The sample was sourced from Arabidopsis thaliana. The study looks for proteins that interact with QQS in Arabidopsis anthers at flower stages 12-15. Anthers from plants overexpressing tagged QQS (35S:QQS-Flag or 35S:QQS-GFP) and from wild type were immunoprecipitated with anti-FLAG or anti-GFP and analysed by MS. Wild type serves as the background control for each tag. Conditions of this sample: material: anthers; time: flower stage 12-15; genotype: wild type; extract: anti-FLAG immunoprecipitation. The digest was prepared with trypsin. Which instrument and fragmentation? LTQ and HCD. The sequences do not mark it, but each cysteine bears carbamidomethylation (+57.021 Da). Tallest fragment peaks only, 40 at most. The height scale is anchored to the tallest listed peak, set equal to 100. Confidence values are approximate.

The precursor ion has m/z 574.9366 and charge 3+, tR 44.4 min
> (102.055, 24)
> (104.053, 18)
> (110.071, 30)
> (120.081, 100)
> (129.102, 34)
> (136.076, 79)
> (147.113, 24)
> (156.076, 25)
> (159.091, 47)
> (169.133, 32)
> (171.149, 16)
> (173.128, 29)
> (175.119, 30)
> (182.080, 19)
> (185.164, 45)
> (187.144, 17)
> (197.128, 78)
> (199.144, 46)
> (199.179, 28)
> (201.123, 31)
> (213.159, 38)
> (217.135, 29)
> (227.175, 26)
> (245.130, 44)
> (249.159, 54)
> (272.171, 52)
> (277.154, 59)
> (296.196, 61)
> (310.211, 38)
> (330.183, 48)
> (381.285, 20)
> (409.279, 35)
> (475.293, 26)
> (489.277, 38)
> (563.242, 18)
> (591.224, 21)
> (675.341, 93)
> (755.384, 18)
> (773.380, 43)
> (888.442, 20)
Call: MCDALPFGGVGESGIGR
Match probability: 90%
Modifications: only the fixed ones
Intensity explained: 21%
Bond coverage: 4 of 16
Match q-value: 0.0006
Order taken from the database: M1-L5, P6-V10, G11-E12, S13-G16
Explained peaks:
102.055  immonium E
104.053  immonium M
120.081  immonium F
175.119  y1
489.277  y5
591.224  b5
675.341  y7